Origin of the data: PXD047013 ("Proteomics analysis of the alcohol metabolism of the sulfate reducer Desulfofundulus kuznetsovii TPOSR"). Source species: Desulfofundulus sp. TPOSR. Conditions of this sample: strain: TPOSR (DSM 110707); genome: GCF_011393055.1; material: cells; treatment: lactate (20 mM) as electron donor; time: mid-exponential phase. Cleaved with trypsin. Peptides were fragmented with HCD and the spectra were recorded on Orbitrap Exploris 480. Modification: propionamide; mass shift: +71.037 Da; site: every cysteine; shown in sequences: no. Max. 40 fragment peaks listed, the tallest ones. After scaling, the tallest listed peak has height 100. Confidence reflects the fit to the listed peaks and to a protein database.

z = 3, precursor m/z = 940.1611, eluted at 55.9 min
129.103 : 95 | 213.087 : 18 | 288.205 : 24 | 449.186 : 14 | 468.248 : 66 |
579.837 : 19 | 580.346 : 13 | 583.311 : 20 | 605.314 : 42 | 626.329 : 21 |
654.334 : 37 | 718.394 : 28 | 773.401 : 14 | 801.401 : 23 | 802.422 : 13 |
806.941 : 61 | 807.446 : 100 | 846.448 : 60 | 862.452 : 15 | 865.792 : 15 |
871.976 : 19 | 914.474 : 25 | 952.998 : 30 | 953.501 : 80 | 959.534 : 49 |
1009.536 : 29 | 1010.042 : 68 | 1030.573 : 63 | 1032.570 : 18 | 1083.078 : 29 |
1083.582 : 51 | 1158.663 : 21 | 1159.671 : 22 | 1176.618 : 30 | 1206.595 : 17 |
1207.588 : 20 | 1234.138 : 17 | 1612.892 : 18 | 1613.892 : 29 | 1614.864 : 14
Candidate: (-17.03)-QIKDWFIYEPDLEKAIQLGMELR
Match confidence: 0.99
Elemental formula: C131H200N30O37S
Calculated mass: 2817.4411 Da
Error: +7.2 ppm
Bond coverage: 12 of 22
Measured neutral mass: 2817.461 Da
Identified fragments:
288.205: y2
605.314: y5
718.394: y6
846.448: y7
959.534: y8
1030.573: y9
1158.663: y10
579.837: y10 2+
1612.892: y14
806.941: y14 2+
952.998: y16 2+
1009.536: y17 2+
1083.078: y18 2+
468.248: b4
654.334: b5
801.401: b6
914.474: b7
1206.595: b9
862.452: y15-H2O 2+
626.329: a5
773.401: a6
213.087: internal-PD
449.186: internal-DWF
583.311: internal-PDLEK
807.446: y14 2+ isotope
1010.042: y17 2+ isotope
1083.582: y18 2+ isotope
1159.671: y10 isotope
1613.892: y14 isotope